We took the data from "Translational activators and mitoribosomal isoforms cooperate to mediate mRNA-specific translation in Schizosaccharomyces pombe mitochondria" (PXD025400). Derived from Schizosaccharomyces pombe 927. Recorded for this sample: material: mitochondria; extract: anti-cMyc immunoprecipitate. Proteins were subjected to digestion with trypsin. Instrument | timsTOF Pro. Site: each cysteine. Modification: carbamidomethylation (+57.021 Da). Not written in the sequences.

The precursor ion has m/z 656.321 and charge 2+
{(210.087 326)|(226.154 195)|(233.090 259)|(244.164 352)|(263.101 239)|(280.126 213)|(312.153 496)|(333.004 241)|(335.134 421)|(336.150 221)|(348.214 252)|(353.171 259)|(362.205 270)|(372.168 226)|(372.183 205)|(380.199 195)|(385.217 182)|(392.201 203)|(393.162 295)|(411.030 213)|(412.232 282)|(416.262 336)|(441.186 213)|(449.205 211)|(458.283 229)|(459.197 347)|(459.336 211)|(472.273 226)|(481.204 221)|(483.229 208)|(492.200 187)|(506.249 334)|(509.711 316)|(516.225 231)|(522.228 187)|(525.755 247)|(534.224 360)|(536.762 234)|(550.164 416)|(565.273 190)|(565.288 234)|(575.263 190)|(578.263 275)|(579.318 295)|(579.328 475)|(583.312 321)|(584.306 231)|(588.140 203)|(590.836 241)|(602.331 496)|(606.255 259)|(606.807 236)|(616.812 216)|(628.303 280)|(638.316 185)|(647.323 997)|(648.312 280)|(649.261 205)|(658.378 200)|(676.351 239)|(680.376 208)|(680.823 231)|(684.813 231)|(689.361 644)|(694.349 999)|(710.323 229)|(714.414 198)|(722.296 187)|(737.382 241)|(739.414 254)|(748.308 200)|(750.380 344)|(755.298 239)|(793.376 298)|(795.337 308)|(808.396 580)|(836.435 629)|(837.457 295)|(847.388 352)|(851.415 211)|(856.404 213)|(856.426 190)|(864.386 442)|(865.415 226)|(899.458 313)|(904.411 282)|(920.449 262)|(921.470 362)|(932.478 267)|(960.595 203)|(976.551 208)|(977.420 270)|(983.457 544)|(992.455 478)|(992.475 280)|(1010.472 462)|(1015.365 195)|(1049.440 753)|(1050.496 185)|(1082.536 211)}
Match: QTVM(ox)FSATWPK, probability 99%
PTMs: oxidation on M4
Formula: C60H90N14O17S
Calculated mass: 1310.6329 Da
Explained intensity: 21%
Backbone bonds with an ion: 6 of 10
Protein match: ATP-dependent RNA helicase dbp2 (dbp2, P24782)
Residues: 302-312
Neutral mass: 1310.627 Da
Order not fixed by the main ion series: Q1-T2, A7-W9, P10-K11
Peaks accounted for: y2-H2O (226.154), y2 (244.164), b3-NH3 (312.153), y3-H2O (412.232), b4-NH3 (459.197), y8-H2O++ (483.229), y5 (602.331), b5-NH3 (606.255), parent-H2O++ (647.323), y6 (689.361), b6 (710.323), y7 (836.435), b8-H2O (864.386), y8 (983.457), y9 (1082.536)